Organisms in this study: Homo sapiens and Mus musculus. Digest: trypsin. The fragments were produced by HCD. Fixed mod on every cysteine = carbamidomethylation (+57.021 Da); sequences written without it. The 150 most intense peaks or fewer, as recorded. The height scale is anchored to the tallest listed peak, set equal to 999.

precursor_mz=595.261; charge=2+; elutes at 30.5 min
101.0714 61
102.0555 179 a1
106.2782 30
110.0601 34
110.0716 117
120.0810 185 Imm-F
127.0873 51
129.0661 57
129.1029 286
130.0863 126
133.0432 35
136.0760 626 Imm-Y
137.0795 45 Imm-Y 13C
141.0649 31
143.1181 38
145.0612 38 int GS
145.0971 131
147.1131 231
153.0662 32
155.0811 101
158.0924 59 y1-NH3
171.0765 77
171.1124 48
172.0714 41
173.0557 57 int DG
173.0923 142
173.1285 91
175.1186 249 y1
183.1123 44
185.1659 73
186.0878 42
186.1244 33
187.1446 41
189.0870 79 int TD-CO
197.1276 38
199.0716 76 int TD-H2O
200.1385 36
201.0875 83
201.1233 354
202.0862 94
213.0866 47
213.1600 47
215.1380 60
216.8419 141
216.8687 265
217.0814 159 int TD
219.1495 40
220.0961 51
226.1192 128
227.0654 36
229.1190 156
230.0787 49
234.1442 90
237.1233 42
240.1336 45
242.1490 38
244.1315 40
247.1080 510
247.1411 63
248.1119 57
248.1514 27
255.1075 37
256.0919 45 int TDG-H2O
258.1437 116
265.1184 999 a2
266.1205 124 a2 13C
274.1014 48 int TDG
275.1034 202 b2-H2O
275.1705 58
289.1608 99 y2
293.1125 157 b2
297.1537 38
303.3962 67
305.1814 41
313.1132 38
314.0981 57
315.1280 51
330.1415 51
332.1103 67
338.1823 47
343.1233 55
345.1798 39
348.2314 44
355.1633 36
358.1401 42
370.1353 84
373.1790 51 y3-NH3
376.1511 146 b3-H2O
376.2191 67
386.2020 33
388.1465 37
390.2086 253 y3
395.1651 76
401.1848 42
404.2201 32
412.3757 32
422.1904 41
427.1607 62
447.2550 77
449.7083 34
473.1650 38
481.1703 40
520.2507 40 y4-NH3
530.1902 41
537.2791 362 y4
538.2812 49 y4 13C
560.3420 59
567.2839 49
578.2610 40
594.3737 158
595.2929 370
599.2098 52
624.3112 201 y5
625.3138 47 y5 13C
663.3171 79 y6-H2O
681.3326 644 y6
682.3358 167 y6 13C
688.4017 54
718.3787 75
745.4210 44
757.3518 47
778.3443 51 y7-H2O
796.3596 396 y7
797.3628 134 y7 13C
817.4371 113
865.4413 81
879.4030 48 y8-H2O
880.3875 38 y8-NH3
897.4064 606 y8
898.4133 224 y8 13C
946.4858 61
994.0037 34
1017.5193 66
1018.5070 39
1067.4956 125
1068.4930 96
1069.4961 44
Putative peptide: EYTDGSFTNR (99%)
Chemical formula: C50H72N14O20
Calculated monoisotopic mass: 1188.5047 Da
Matched intensity: 47%
Backbone bonds with an ion: 8 of 9
Protein: Ceruloplasmin (Cp, Q61147)
Protein's organism: Mus musculus
Observed mass: 1188.507 Da
Order not shown by the fragments: E1-Y2